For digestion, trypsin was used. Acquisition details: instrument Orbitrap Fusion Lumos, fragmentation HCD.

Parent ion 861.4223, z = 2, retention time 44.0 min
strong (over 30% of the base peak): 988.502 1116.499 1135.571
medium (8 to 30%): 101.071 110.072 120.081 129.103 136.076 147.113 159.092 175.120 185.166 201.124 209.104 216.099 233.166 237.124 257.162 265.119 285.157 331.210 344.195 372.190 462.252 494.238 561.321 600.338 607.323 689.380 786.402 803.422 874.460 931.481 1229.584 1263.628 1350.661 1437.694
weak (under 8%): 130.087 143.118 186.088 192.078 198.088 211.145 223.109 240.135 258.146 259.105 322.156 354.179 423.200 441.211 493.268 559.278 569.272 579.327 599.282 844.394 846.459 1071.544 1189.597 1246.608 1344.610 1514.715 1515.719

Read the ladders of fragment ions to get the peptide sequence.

The precursor at m/z 861.4223 with charge 2+ has a neutral mass of 1720.830 Da.

From the C-terminus, the y series, with water plus one proton (19.018) as its origin:
y1 175.120: +156.102 = R
y 331.210: +156.090 = tentatively R, or G + V, order unknown
y 462.252: +131.042 = M
y 561.321: +99.069 = V
y 689.380: +128.059 = Q
y 803.422: +114.042 = N
y 874.460: +71.038 = A
y 931.481: +57.021 = G
y 988.502: +57.021 = G
y 1135.571: +147.069 = F
y 1263.628: +128.057 = Q
y 1350.661: +87.033 = S
y 1437.694: +87.033 = S
The gap from the last y ion to the whole peptide (MH+) is 284.14, which corresponds to tentatively F + H, or Q + R, order unknown

b-ion series, N-terminus onward, starting at 1.007 (a proton):
b 285.157: +284.150 = tentatively Q + R, order unknown
b 372.190: +87.033 = S

Putting the steps together: [284.150 Da]SSQFGGANQVM[156.090 Da]R. This is not a full sequence.

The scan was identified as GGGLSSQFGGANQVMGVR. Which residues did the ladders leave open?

- GGGL: calculated 284.148, observed 284.150
- GV: calculated 156.090, observed 156.090
Total: 1720.832 Da calculated, 1720.830 Da from the precursor.

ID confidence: 99%
Assigned peaks: [(101.071, "imm. Q"), (120.081, "imm. F"), (175.120, "y1"), (186.088, "int. AN"), (198.088, "int. SQ-H2O"), (201.124, "int. LS"), (216.099, "int. SQ"), (240.135, "int. GLS-H2O"), (257.162, "y2-NH3"), (258.146, "int. GLS"), (285.157, "b4"), (331.210, "y3"), (344.195, "a5"), (354.179, "b5-H2O"), (372.190, "b5"), (441.211, "b6-H2O"), (462.252, "y4"), (561.321, "y5"), (569.272, "b7-H2O"), (689.380, "y6"), (786.402, "y7-NH3"), (803.422, "y7"), (874.460, "y8"), (931.481, "y9"), (988.502, "y10"), (1135.571, "y11"), (1246.608, "y12-NH3"), (1263.628, "y12"), (1350.661, "y13"), (1437.694, "y14")]
Another precursor seems to contribute: AHGIDLPFGTDSSYSR/2 at m/z 861.91, with b2 209.104, b5 494.238, y5 599.282, b6 607.323, y10 1116.499, y11 1229.584, y12 1344.610, y14 1514.715